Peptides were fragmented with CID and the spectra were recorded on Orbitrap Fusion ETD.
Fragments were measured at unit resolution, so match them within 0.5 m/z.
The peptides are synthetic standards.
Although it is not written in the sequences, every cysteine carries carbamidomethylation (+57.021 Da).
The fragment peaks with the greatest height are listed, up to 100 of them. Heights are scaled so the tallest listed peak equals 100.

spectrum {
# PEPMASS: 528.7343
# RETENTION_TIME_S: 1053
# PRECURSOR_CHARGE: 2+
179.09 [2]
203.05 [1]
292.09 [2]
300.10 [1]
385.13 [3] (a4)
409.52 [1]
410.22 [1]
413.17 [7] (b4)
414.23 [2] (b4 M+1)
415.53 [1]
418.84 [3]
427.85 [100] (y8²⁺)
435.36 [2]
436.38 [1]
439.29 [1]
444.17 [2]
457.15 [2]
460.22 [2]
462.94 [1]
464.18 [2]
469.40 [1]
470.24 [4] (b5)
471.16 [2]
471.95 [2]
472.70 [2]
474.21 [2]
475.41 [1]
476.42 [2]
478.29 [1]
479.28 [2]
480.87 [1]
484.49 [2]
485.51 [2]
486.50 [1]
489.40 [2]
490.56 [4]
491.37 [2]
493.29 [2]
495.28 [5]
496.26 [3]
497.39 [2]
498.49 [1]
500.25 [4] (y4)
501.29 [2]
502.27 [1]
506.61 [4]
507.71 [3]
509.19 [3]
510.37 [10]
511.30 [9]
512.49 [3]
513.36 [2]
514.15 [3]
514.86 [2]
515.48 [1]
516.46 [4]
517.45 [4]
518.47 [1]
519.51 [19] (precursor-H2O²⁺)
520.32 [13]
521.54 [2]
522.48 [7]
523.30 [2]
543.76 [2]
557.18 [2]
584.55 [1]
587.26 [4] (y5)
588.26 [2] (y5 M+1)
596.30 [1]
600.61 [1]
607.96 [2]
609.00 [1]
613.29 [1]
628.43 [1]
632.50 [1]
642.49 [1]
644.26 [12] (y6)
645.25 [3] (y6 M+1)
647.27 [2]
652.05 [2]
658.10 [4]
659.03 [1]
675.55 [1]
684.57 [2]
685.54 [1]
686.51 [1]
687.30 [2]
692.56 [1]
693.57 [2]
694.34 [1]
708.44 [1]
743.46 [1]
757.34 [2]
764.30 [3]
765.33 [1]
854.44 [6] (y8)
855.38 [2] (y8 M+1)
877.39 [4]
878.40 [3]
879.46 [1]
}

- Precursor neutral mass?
  M = (m/z − 1.00728) × 2 = 1055.454 Da.

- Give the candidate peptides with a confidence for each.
  #1 SDPLGSTQDH, probability 99%

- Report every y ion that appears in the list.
  y4, y5, y6 and y8.

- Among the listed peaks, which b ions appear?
  b4 and b5.

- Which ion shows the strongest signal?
  m/z 427.85 is assigned as y8²⁺, that is, the last 8 residues (PLGSTQDH), charge 2+.

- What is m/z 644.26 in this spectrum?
  The ion y6 accounts for m/z 644.26: the last 6 residues (GSTQDH), charge 1+.